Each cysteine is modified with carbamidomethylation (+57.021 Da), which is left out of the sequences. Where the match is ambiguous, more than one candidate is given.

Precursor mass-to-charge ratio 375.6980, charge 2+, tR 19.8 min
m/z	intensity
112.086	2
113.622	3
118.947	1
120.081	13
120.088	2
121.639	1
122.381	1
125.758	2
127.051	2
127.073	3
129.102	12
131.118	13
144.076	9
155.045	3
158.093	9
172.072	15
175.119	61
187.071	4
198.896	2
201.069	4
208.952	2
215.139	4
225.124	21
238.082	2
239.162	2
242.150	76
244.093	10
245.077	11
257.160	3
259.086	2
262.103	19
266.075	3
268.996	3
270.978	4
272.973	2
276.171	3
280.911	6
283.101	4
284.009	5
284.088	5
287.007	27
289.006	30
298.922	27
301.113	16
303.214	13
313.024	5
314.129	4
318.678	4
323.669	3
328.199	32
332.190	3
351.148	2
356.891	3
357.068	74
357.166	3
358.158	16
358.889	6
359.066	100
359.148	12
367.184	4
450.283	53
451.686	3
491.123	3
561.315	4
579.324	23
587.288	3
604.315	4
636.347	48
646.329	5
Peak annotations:
- imm(R-NH3), 112.086
- imm(F), 120.081
- a2, 144.076
- b2-NH3, 155.045
- y1-NH3, 158.093
- b2, 172.072
- y1, 175.119
- b3-H2O, 283.101
- b3-NH3, 284.088
- b3, 301.113
- y2, 303.214
- y5 2+, 318.678
- p-NH3 2+, 367.184
- y3, 450.283
- y4-H2O, 561.315
- y4, 579.324
- y5, 636.347
First choice: NGEFKR, almost certain, 98%
Modified residues: none
Elemental formula: C32H51N11O10
Calculated mass: 749.3820 Da
Precursor error: -0.8 ppm
Matched intensity: 32%
Bond coverage: 5 of 5
Stretches of unproven order: none

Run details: The material is from Homo sapiens. The protein sample was treated with trypsin for digestion. Dissociation method: HCD.